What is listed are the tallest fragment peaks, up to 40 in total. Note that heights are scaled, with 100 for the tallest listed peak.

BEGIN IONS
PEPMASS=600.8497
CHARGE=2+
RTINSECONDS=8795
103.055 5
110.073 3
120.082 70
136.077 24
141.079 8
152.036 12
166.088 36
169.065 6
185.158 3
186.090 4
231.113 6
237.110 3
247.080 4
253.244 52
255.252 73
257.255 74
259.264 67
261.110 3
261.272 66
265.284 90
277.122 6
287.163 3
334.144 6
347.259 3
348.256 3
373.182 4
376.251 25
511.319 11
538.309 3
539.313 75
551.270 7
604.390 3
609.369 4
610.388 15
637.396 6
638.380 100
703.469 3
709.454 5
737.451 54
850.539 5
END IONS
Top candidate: [+304.2071]-AYVVLGQF (98%)
Modifications: a TMTpro tag on the N-terminus; Molecular formula: C52[13C]7H90N10[15N]2O14; Calculated monoisotopic mass: 1199.6875 Da; Mass error: -2.2 ppm; Share of listed intensity explained: 46%; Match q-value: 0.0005; Termini: one end was not made by the enzyme
Peak identities:
166.09: y1
376.25: b1
539.31: b2
638.38: b3
737.45: b4
850.54: b5
277.12: y2-NH3
334.14: y3-NH3
348.26: a1
511.32: a2
610.39: a3
709.45: a4
120.08: immonium F
136.08: immonium Y

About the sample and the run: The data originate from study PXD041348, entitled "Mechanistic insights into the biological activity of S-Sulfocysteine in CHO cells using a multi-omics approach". Material from Cricetulus griseus was analysed. Recorded for this sample: run type: fraction series; strain: CHO-K1 GS; material: cells; extract: tryptic peptides, high pH reversed-phase fraction; fraction: fraction 3. The proteins had been digested by trypsin. Mass spectrometer used: timsTOF Pro.